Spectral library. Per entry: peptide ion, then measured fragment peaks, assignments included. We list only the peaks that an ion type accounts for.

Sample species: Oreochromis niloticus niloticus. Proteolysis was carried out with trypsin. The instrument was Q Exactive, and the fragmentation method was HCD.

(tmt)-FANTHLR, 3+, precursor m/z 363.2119
productMz 110.071 intensity 100 assignment immonium H
productMz 112.087 intensity 3 assignment immonium R-NH3
productMz 120.081 intensity 11 assignment immonium F
productMz 158.092 intensity 6 assignment y1-NH3
productMz 175.119 intensity 25 assignment y1
productMz 213.134 intensity 7 assignment y3²⁺
productMz 223.155 intensity 4 assignment int. HL-CO
productMz 230.170 intensity 24 assignment intact tag
productMz 239.113 intensity 2 assignment int. TH
productMz 251.150 intensity 3 assignment int. HL
productMz 271.176 intensity 3 assignment y2-NH3
productMz 288.203 intensity 21 assignment y2
productMz 349.243 intensity 5 assignment a1
productMz 377.238 intensity 16 assignment b1
productMz 408.235 intensity 2 assignment y3-NH3
productMz 420.281 intensity 4 assignment a2
productMz 425.261 intensity 10 assignment y3
productMz 448.275 intensity 12 assignment b2
productMz 526.310 intensity 3 assignment y4
productMz 534.323 intensity 2 assignment a3
productMz 562.318 intensity 8 assignment b3
productMz 635.371 intensity 2 assignment a4
productMz 640.352 intensity 1 assignment y5
productMz 645.355 intensity 1 assignment b4-H2O
productMz 663.366 intensity 1 assignment b4
productMz 694.363 intensity 1 assignment y6-NH3
productMz 711.388 intensity 1 assignment y6
Chance of being right: 0.99

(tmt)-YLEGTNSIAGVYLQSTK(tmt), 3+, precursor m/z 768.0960
productMz 101.072 intensity 13 assignment immonium Q
productMz 102.056 intensity 6 assignment immonium E
productMz 136.076 intensity 78 assignment immonium Y
productMz 157.098 intensity 3 assignment int. GV
productMz 173.129 intensity 6 assignment int. SI-CO
productMz 183.113 intensity 3 assignment int. SI-H2O
productMz 184.072 intensity 10 assignment int. NS-H2O
productMz 198.088 intensity 8 assignment int. TN-H2O
productMz 201.124 intensity 5 assignment int. SI
productMz 202.082 intensity 5 assignment int. NS
productMz 216.098 intensity 6 assignment int. TN
productMz 228.135 intensity 6 assignment int. AGV
productMz 230.171 intensity 51 assignment intact tag
productMz 235.144 intensity 4 assignment int. VY-CO
productMz 242.150 intensity 11 assignment int. LQ
productMz 249.160 intensity 23 assignment int. YL-CO
productMz 263.139 intensity 4 assignment int. VY
productMz 277.155 intensity 8 assignment int. YL
productMz 320.161 intensity 9 assignment int. GVY
productMz 337.707 intensity 12 assignment y4-H2O²⁺
productMz 365.239 intensity 4 assignment a1
productMz 376.276 intensity 71 assignment y1
productMz 391.199 intensity 4 assignment int. AGVY
productMz 393.235 intensity 15 assignment b1
productMz 405.214 intensity 4 assignment int. YLQ
productMz 459.313 intensity 5 assignment y2-H2O
productMz 477.325 intensity 52 assignment y2
productMz 506.319 intensity 18 assignment b2
productMz 546.346 intensity 6 assignment y3-H2O
productMz 564.357 intensity 100 assignment y3
productMz 635.362 intensity 29 assignment b3
productMz 674.408 intensity 13 assignment y4-H2O
productMz 675.389 intensity 21 assignment y4-NH3
productMz 692.421 intensity 57 assignment y4
productMz 775.424 intensity 5 assignment b5-H2O
productMz 793.431 intensity 23 assignment b5
productMz 805.500 intensity 41 assignment y5
productMz 889.462 intensity 3 assignment b6-H2O
productMz 907.473 intensity 23 assignment b6
productMz 951.531 intensity 5 assignment y6-NH3
productMz 966.511 intensity 9 assignment a7
productMz 968.563 intensity 34 assignment y6
productMz 976.495 intensity 41 assignment b7-H2O
productMz 994.505 intensity 62 assignment b7
productMz 1067.624 intensity 4 assignment y7
productMz 1079.595 intensity 5 assignment a8
productMz 1089.579 intensity 5 assignment b8-H2O
productMz 1090.582 intensity 6 assignment b8-H2O iso1
productMz 1107.589 intensity 17 assignment b8
productMz 1124.655 intensity 13 assignment y8
productMz 1178.627 intensity 13 assignment b9
productMz 1195.687 intensity 9 assignment y9
productMz 1218.626 intensity 3 assignment b10-NH3
productMz 1235.649 intensity 36 assignment b10
productMz 1306.715 intensity 3 assignment a11
productMz 1334.720 intensity 13 assignment b11
productMz 1497.772 intensity 3 assignment b12
Chance of being right: 0.99